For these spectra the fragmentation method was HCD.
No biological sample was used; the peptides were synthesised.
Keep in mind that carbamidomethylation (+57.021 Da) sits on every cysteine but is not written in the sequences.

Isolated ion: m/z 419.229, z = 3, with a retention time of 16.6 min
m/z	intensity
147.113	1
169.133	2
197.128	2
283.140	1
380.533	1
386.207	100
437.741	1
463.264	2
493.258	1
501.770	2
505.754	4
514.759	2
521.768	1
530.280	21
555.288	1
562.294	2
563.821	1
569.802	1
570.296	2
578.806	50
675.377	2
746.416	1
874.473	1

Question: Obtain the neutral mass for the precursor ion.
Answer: Take the m/z, subtract 1.00728, multiply what remains by 3, and you get 1254.665 Da.

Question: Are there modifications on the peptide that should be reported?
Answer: No, none to report.

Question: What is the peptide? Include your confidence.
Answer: VPGQQALSRGDK
Match confidence: 0.99
Competing matches: none in contention

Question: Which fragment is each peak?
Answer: 147.113: y1 | 562.294: y5 | 675.377: y6 | 746.416: y7 | 874.473: y8 | 437.741: y8++ | 501.770: y9++ | 530.280: y10++ | 578.806: y11++ | 386.207: y11+++ | 197.128: b2 | 555.288: b11++ | 493.258: y9-NH3++ | 521.768: y10-NH3++ | 569.802: y11-H2O++ | 570.296: y11-NH3++ | 169.133: a2 | 283.140: int. PGQ